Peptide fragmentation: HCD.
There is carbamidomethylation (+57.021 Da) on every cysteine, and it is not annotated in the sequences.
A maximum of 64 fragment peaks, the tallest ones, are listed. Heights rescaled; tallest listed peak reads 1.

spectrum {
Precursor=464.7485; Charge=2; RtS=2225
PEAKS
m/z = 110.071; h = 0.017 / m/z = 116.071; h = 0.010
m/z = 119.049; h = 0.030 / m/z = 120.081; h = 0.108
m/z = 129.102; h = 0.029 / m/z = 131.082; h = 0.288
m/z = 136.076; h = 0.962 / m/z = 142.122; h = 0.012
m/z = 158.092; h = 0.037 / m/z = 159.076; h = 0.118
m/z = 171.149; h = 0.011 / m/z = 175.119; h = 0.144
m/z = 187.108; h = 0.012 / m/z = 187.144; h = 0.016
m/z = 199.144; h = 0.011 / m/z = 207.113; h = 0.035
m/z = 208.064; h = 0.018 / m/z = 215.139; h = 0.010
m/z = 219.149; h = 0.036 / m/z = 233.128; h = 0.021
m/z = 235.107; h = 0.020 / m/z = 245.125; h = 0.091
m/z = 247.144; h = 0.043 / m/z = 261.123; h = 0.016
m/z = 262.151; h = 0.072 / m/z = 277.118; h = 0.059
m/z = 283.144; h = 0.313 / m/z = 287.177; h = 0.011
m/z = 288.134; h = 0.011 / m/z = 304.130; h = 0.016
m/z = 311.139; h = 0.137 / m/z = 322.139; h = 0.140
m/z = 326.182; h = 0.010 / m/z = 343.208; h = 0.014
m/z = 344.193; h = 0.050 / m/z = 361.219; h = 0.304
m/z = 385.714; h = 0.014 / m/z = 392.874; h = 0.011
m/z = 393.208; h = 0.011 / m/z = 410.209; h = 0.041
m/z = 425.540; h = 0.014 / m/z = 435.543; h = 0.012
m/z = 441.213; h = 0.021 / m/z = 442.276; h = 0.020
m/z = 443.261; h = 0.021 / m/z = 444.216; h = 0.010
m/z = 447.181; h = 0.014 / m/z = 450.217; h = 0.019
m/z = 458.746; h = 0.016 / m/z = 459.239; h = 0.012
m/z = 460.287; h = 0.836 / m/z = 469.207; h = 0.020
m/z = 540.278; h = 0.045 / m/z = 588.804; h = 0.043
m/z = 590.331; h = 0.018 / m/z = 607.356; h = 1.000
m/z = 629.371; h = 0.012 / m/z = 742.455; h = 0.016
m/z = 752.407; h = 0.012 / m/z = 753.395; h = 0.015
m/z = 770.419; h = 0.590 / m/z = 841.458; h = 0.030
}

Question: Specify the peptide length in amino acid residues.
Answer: Residues: 8.

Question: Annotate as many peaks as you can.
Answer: 120.08 -> immonium F, 131.08 -> a_2, 136.08 -> immonium Y, 158.09 -> y_1-NH3, 159.08 -> b_2, 171.15 -> int(VV-CO), 175.12 -> y_1, 187.11 -> int(VS), 199.14 -> int(VV), 207.11 -> int(AY-CO), 219.15 -> int(FV-CO), 235.11 -> int(AY), 245.13 -> y_2-NH3, 247.14 -> int(FV), 262.15 -> y_2, 283.14 -> int(YF-CO), 304.13 -> b_3-H2O, 311.14 -> int(YF), 322.14 -> b_3, 343.21 -> y_3-H2O, 344.19 -> y_3-NH3, 361.22 -> y_3, 385.71 -> y_6++, 410.21 -> int(YFV), 441.21 -> a_4, 442.28 -> y_4-H2O, 443.26 -> y_4-NH3, 460.29 -> y_4, 469.21 -> b_4, 590.33 -> y_5-NH3, 607.36 -> y_5, 752.41 -> y_6-H2O, 753.40 -> y_6-NH3, 770.42 -> y_6, 841.46 -> y_7

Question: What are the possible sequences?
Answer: SAYFVVSR, confident

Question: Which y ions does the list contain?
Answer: y1, y2, y3, y4, y5, y6 and y7.